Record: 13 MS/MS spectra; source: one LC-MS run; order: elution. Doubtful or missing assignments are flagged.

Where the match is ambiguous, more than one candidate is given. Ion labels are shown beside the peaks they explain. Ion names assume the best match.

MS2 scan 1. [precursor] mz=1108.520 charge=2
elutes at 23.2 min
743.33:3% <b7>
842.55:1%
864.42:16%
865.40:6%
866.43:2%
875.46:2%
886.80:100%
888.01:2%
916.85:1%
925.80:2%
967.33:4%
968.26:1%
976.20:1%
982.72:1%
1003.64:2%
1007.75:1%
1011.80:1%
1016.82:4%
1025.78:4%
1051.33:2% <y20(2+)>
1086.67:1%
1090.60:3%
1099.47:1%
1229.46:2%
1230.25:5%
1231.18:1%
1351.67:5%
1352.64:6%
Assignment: GGHHRTPVC(+57.02)TTGQGSGSTATVF at M+1 - 0.90
Mods: carbamidomethylation on C9
From protein: Multimerin-2 (MMRN2, Q9H8L6)
Residues the ladder does not order: H3-P7, V8-F22

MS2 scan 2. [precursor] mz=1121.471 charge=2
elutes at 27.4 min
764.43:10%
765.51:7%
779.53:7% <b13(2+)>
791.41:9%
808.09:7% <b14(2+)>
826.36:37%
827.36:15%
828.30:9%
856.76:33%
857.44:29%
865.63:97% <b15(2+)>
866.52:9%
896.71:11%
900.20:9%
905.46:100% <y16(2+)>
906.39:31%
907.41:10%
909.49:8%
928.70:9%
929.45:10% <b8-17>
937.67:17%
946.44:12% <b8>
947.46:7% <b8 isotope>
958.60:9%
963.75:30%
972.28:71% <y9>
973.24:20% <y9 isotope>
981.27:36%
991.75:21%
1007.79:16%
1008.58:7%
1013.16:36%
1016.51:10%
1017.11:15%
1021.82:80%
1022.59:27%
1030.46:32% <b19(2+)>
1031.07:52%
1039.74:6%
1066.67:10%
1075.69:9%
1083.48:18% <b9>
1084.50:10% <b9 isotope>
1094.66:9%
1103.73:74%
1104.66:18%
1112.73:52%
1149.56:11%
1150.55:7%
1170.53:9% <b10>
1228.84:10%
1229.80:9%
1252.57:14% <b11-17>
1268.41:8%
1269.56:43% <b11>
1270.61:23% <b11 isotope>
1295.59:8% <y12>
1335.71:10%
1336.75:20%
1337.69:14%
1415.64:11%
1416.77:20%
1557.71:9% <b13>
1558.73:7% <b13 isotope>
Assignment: C(+57.02)VGDETQRHSVC(+57.02)QGDSGSVY at M+1 - 0.99
Mods: carbamidomethylation on C1 and carbamidomethylation on C12
From protein: Complement C1r subcomponent-like protein (C1RL, Q9NZP8)
Residues the ladder does not order: C1-D4, E5-R8, C12-Q13, S16-V19

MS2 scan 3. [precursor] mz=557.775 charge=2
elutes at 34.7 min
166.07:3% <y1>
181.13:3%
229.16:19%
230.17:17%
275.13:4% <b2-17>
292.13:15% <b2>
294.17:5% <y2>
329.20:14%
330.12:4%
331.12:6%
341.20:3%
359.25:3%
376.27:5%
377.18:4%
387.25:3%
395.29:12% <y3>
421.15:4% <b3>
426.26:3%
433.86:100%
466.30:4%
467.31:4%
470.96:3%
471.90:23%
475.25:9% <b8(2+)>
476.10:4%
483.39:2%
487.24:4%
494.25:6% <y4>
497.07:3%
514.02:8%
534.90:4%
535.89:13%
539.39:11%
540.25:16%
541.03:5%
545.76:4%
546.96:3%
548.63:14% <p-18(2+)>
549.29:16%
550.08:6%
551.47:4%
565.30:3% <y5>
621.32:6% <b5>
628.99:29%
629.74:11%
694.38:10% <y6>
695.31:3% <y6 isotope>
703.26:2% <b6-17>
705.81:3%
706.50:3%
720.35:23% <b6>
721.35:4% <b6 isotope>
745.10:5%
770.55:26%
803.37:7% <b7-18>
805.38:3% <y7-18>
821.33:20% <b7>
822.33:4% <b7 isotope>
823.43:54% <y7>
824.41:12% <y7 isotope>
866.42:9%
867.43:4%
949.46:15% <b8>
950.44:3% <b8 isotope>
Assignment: YQEEAVTKF - 0.99
Mods: none
From protein: Tripeptidyl-peptidase 1 (TPP1, O14773)
Cleavage: one end was not made by the enzyme
Residues the ladder does not order: Y1-Q2

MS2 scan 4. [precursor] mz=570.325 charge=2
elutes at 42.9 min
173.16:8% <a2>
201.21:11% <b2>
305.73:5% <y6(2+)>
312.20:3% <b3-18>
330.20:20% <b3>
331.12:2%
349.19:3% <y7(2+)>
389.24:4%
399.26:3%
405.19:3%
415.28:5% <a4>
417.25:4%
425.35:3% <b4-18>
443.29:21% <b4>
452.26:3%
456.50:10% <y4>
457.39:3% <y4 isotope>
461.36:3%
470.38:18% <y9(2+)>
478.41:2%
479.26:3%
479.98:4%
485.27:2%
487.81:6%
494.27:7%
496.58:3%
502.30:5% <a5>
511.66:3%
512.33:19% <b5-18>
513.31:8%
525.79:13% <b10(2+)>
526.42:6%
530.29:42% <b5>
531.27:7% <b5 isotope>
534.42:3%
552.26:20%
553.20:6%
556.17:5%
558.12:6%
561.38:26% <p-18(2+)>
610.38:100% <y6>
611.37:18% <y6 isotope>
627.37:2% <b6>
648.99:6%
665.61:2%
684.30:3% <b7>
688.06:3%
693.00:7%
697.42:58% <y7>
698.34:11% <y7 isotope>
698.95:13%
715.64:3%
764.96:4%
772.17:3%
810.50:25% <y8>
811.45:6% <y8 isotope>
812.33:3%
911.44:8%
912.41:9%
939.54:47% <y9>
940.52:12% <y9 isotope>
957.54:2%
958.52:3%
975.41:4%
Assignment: TVEISPGPRIA - 0.99
Mods: none
From protein: Vascular cell adhesion protein 1 (VCAM1, P19320)
Cleavage: one end was not made by the enzyme
Residues the ladder does not order: T1-V2, P8-I10

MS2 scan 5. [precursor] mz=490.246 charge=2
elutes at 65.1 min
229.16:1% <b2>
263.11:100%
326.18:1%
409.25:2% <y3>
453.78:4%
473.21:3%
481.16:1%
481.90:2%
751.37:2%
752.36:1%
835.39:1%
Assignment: LDGGDLSRF - 0.60

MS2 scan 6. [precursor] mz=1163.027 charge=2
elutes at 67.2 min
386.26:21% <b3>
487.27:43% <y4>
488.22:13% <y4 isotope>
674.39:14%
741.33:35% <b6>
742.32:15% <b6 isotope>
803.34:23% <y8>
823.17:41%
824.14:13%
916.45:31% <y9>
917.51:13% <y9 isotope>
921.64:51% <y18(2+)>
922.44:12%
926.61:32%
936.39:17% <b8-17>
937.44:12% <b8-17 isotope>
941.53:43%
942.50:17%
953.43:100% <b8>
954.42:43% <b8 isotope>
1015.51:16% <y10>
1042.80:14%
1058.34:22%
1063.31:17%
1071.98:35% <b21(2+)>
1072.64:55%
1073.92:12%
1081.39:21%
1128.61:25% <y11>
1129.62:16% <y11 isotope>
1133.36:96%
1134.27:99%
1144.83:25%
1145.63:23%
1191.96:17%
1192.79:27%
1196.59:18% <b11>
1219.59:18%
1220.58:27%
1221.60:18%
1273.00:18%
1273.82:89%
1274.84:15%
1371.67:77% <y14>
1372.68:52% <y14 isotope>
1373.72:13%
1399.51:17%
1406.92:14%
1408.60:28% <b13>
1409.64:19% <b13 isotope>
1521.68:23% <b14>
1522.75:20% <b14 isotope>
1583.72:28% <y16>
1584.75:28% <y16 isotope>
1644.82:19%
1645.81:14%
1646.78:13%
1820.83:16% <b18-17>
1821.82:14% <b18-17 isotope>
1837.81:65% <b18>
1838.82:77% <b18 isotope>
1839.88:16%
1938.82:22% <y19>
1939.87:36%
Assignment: NRDPEEPDGGELVLGGSDPAHY at M+1 - 0.90
Mods: none
From protein: Napsin-A (NAPSA, O96009)
Residues the ladder does not order: N1-D3, P7-D8, G9-E11, G15-D18, P19-H21

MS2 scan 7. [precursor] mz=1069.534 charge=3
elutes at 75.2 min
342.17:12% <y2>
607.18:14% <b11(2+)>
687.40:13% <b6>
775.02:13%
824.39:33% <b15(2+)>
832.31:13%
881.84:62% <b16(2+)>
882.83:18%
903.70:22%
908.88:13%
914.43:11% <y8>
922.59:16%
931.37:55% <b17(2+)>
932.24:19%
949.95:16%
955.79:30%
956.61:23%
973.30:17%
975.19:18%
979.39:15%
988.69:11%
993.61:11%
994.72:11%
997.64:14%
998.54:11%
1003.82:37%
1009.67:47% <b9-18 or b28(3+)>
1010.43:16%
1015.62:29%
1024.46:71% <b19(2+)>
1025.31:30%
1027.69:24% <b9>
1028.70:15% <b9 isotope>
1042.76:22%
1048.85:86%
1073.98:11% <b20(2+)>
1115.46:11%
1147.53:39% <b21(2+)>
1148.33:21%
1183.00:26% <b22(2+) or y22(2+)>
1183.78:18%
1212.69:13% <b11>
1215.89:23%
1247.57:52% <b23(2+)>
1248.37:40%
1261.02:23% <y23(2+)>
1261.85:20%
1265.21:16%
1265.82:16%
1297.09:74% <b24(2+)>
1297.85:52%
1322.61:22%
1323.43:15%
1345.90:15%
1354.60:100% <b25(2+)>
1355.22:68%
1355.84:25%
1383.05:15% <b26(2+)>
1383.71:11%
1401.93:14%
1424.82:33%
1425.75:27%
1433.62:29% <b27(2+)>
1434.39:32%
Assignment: TQKTIDRLAGKPTHVN(+0.98)VSVVM(+15.99)AEVDGTC(+57.02)Y - 0.35 or TQ(+0.98)KTIDRLAGKPTHVNVSVVM(+15.99)AEVDGTC(+57.02)Y - 0.15
Same sequence; the site is what is uncertain.

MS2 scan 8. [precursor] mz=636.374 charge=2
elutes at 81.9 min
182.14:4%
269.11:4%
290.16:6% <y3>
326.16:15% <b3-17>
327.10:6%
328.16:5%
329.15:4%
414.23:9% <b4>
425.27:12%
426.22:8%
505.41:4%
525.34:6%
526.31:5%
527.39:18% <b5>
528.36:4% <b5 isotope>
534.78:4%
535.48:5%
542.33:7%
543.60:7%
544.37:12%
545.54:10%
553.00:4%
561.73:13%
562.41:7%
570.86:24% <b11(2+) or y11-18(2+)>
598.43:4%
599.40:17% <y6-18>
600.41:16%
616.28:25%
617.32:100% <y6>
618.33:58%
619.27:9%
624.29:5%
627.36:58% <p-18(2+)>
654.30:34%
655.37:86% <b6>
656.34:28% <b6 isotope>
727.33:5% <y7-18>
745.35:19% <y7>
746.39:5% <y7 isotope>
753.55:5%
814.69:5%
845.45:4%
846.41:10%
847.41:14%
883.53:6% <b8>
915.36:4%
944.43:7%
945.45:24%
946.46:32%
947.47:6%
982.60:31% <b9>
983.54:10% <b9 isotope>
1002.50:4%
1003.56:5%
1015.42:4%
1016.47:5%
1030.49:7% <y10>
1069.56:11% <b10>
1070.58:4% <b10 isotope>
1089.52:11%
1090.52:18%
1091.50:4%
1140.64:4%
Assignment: LKTALQPMVSAL - 0.99
Mods: none
From protein: Uromodulin (UMOD, P07911)
Cleavage: one end was not made by the enzyme
Residues the ladder does not order: L1-K2, T3-A4, P7-M8, A11-L12

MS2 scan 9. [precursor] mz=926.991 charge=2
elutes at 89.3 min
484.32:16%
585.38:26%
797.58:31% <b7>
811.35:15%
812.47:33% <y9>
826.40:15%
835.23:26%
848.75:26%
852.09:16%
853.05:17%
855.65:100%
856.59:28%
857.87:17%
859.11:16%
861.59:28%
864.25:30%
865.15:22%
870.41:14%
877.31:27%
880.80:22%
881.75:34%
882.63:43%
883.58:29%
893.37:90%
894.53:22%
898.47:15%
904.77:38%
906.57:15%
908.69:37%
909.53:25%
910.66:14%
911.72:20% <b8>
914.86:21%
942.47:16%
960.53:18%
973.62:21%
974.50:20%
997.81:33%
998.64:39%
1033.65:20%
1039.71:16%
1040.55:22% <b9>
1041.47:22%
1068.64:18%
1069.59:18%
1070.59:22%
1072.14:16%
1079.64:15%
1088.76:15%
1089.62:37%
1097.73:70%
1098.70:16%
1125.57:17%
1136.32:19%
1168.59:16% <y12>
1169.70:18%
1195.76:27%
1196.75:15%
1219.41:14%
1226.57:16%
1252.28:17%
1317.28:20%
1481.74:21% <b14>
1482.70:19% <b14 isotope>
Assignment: IKDDVILNEPSADAPAAL at M+1 - 0.30

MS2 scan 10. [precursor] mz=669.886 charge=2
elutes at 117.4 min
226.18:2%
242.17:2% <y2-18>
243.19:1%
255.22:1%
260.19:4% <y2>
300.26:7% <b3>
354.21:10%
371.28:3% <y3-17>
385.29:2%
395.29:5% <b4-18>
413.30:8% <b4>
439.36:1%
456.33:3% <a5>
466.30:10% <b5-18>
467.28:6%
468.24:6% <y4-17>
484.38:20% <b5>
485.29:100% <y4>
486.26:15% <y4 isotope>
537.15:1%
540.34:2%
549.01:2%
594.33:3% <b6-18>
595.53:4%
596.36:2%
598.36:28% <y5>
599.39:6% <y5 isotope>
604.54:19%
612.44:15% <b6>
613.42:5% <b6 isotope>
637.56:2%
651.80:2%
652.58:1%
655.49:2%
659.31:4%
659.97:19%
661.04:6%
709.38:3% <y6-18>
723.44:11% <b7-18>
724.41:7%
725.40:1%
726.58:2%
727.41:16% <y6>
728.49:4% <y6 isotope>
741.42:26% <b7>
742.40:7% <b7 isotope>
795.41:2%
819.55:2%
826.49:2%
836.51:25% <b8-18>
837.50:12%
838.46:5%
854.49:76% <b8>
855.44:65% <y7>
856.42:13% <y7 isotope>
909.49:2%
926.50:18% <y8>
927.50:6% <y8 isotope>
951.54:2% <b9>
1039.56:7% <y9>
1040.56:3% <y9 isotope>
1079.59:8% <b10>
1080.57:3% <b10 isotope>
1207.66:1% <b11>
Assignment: SVLLAQELPQQL - 0.99
Mods: none
From protein: Complement C1r subcomponent-like protein (C1RL, Q9NZP8)
Cleavage: one end was not made by the enzyme
Residues the ladder does not order: S1-L3

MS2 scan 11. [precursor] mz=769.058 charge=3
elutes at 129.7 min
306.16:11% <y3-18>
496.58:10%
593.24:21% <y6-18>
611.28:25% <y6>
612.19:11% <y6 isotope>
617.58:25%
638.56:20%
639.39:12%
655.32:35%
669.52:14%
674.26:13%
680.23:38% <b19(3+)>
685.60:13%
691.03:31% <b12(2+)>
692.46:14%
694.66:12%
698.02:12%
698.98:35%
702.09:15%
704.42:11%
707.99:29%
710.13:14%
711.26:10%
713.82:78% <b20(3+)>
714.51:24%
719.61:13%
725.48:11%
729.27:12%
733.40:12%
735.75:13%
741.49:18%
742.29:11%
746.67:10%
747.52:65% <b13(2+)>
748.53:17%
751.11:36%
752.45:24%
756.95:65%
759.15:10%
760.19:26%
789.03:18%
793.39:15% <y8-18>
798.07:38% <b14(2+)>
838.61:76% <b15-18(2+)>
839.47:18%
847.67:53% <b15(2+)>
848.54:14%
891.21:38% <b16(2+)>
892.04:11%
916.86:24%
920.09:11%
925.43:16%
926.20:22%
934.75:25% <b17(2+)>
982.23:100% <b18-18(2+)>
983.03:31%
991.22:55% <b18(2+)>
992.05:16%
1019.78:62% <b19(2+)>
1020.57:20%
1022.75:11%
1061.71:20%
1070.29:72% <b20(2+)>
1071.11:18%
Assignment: SGPREHIVDLEM(+15.99)LTVSSIGTF at M+1 - 0.95
Mods: oxidation on M12
From protein: EGF-containing fibulin-like extracellular matrix protein 1 (EFEMP1, Q12805)
Residues the ladder does not order: S1-M12

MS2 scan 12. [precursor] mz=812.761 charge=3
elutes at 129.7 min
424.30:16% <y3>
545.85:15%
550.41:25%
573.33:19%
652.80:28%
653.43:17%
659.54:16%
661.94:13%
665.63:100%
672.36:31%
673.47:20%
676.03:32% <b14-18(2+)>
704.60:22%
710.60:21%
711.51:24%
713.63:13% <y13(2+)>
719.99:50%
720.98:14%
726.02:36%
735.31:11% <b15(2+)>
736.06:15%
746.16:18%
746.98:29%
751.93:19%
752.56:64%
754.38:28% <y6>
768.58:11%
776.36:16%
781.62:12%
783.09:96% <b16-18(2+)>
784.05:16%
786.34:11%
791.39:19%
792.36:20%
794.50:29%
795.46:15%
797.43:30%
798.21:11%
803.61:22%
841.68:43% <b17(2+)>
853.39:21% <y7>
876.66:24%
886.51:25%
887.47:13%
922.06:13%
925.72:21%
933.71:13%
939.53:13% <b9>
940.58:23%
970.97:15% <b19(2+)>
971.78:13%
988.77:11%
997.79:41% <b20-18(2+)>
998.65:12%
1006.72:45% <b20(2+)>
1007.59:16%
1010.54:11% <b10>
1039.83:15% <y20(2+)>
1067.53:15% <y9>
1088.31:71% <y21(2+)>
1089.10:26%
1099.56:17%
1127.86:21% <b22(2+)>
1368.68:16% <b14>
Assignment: IFPPAADQVATGTVTIVC(+57.02)VANKY at M+1 - 0.90
Mods: carbamidomethylation on C18
Residues the ladder does not order: I1-F2, P4-V9, T11-V14, C18-V19, N21-K22

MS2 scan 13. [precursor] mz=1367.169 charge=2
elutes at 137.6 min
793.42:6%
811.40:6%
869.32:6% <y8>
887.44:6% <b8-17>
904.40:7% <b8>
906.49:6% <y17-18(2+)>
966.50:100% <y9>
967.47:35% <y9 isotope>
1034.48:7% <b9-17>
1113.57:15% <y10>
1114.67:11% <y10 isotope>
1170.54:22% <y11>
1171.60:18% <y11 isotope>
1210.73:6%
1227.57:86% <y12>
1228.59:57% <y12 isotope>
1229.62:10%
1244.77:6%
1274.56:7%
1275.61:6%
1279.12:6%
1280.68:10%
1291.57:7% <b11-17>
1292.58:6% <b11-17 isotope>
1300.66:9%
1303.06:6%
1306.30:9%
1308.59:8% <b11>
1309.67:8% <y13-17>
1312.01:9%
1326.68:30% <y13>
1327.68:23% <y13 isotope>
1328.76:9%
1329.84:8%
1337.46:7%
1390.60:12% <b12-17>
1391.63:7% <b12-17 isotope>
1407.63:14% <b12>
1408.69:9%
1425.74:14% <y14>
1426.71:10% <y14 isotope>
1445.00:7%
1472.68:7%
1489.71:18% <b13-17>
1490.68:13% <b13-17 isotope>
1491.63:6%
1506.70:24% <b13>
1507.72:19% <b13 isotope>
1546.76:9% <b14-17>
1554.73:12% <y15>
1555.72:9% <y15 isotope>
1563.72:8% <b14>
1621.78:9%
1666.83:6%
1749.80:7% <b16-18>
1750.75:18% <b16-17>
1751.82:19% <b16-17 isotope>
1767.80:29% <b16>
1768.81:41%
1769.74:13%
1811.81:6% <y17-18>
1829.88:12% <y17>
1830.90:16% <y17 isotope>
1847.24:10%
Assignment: GFNTNQEIFQEVVGGFPSQAQVTVH - 0.90
Mods: none
From protein: Cholesteryl ester transfer protein (CETP, P11597)
Cleavage: one end was not made by the enzyme
Residues the ladder does not order: G1-I8, F9-Q10, S18-H25

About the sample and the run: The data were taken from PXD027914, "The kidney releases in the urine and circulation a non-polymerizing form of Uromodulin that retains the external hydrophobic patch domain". The sample material stems from Homo sapiens. Sample details: method: Orbitrap Fusion Lumos, chymotrypsin digest, CID. Digestion enzyme: chymotrypsin. The peptide ions were fragmented by CID. Expect fragment mass errors of up to 0.5 m/z.